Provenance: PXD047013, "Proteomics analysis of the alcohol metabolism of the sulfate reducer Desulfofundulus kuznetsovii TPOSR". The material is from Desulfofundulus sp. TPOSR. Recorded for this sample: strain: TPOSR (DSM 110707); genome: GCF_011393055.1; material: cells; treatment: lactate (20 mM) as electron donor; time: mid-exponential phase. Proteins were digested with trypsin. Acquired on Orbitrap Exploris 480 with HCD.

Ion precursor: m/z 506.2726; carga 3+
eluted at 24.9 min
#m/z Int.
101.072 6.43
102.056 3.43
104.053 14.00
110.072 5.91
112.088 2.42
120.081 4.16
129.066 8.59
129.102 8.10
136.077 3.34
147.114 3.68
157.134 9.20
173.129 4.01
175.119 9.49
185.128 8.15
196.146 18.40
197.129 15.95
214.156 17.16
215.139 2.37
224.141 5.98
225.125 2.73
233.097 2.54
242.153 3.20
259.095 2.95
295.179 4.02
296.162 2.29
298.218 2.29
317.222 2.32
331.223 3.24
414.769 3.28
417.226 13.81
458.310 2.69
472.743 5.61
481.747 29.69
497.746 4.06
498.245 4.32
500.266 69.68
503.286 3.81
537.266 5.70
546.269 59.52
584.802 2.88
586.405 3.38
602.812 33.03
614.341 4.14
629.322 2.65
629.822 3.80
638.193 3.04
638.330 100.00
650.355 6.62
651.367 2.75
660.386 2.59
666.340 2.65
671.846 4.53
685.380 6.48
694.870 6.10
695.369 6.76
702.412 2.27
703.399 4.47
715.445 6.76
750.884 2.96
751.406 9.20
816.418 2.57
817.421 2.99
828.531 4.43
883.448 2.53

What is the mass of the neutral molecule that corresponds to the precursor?
That works out to 1515.796 Da: (m/z − 1.00728) × 3.

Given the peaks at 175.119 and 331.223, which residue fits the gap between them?
Between the peaks lies a gap of 156.104, matching arginine (R), for which the residue mass is 156.101.

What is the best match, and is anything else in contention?
QIALEEMATQARR (prob. 0.99)

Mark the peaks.
y(1) = 175.119, y(2) = 331.223, y(6) = 702.412, y(7)²⁺ = 417.226, y(8)²⁺ = 481.747, y(9)²⁺ = 546.269, y(10)²⁺ = 602.812, y(11)²⁺ = 638.330, y(12)²⁺ = 694.870, b(2) = 242.153, b(12)²⁺ = 671.846, y(5)-NH3 = 614.341, y(6)-NH3 = 685.380, y(7)-NH3 = 816.418, y(8)-H2O²⁺ = 472.743, y(9)-H2O²⁺ = 537.266, y(11)-H2O²⁺ = 629.322, y(11)-NH3²⁺ = 629.822, b(2)-H2O = 224.141, b(2)-NH3 = 225.125, b(3)-H2O = 295.179, b(3)-NH3 = 296.162, a(1) = 101.072, a(2) = 214.156, parent-H2O³⁺ = 500.266, int IA-CO = 157.134, int IA = 185.128, int EE = 259.095, E immonium = 102.056, M immonium = 104.053, R-NH3 immonium = 112.088, y(12)²⁺ 13C = 695.369